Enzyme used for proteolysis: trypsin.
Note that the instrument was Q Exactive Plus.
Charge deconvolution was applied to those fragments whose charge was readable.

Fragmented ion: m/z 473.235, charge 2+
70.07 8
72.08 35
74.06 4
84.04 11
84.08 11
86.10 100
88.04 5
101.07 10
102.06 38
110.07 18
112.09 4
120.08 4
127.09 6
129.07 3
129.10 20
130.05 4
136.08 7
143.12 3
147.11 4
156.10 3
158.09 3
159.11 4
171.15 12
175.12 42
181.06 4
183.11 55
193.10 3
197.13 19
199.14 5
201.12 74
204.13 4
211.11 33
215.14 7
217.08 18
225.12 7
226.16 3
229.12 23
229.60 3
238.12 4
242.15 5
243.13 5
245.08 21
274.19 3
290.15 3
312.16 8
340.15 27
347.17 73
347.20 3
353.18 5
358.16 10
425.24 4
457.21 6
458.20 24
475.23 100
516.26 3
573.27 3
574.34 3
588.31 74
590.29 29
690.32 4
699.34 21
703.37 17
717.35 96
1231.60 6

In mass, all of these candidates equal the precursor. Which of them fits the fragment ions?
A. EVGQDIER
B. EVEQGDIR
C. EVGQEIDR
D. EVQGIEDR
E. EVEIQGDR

The peptide is EVEIQGDR (E). The number of matched b and y ions is 3 for A, 5 for B, 4 for C, 4 for D and 9 for E.

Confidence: 0.99
Labelled peaks: 72.08 [V immonium], 84.04 [E-H2O immonium], 86.10 [L/I immonium], 88.04 [D immonium], 101.07 [Q immonium], 102.06 [a1], 112.09 [R-NH3 immonium], 158.09 [y1-NH3], 175.12 [y1], 201.12 [a2], 211.11 [b2-H2O], 215.14 [internal EI-CO], 225.12 [internal EI-H2O], 229.12 [b2], 229.60 [y4-NH3^2+], 238.12 [y4^2+], 242.15 [internal IQ], 243.13 [internal EI], 290.15 [y2], 340.15 [b3-H2O], 347.17 [y3], 358.16 [b3], 457.21 [y4-H2O], 458.20 [y4-NH3], 475.23 [y4], 588.31 [y5], 699.34 [y6-H2O], 717.35 [y6]